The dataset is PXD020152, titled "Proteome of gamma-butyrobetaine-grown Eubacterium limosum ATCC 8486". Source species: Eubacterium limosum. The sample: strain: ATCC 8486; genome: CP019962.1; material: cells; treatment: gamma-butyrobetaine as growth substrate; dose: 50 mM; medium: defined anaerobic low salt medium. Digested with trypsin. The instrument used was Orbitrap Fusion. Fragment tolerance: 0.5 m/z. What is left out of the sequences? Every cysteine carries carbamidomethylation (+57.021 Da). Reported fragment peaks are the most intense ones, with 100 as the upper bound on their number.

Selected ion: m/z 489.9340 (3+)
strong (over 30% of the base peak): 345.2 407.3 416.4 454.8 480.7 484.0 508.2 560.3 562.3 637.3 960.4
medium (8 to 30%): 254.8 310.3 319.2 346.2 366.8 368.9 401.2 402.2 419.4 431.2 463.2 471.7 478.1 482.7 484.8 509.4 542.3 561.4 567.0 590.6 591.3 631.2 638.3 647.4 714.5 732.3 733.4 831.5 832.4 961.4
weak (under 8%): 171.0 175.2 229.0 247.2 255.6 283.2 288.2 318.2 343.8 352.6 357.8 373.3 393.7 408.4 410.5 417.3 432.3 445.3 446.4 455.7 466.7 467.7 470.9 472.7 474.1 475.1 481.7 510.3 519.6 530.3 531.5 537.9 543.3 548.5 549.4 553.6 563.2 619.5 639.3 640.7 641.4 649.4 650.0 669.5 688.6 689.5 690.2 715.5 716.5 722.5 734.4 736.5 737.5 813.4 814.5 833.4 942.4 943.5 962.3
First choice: LGFLEATVEYGLR, probability 99%
Elemental formula: C68H106N16O20 | Theoretical neutral mass: 1466.7769 Da | Precursor mass error: +2.2 ppm | Matched intensity: 75% | Bonds covered: 11 of 12
Ions assigned: 171.0 [b2], 254.8 [y4++], 288.2 [y2], 318.2 [b3], 319.2 [y5++], 345.2 [y3], 366.8 [b7++], 368.9 [y6++], 407.3 [b8-H2O++], 416.4 [b8++], 419.4 [y7++], 431.2 [b4], 454.8 [y8++], 471.7 [b9-H2O++], 480.7 [b9++], 484.0 [p-H2O+++], 508.2 [y4], 509.4 [y4 13C], 542.3 [b5-H2O], 543.3 [b5-H2O 13C], 560.3 [b5], 561.4 [b5 13C], 562.3 [b10++], 590.6 [b11++], 631.2 [b6], 637.3 [y5], 638.3 [y5 13C], 647.4 [b12++], 649.4 [y11++], 732.3 [b7], 733.4 [b7 13C], 831.5 [b8], 832.4 [b8 13C], 960.4 [b9], 961.4 [b9 13C]